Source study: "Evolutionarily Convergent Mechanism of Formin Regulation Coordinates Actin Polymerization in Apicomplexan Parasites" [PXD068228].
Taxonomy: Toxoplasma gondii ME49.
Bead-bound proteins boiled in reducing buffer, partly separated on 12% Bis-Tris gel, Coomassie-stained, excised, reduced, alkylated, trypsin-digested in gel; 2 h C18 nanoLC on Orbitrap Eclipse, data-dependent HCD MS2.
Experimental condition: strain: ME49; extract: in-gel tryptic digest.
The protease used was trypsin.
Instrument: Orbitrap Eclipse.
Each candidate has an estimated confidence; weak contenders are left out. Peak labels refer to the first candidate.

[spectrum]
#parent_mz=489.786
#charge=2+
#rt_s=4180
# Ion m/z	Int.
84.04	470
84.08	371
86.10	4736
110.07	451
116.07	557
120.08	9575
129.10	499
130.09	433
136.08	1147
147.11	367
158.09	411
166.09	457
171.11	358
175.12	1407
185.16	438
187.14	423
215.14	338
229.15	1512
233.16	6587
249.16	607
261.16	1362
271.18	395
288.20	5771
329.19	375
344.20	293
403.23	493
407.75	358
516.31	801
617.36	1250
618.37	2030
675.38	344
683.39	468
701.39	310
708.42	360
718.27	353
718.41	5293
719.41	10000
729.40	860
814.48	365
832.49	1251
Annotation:
  175.12 y1 +R
  288.20 y2 +L
  403.23 y3 +D
  516.31 y4 +I
  617.36 y5 +T
  718.41 y6 +T
  261.16 b2 +FL
  158.09 y1-17
  271.18 y2-17
  344.20 b3-18
  233.16 a2
  187.14 LT-28 internal
  215.14 LT internal
  86.10 imm. L/I
  120.08 imm. F
Peptide matches:
#1 FLTTIDLR, probability 0.99
Modified residues: none
Elemental formula: C45H75N11O13
Intensity explained: 61%
Bonds covered: 6 of 7
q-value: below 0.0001
Source protein: IMC-associated protein 1 (TGME49_283510, S8F567)
Residues: 222-229
Order taken from the database: F1-L2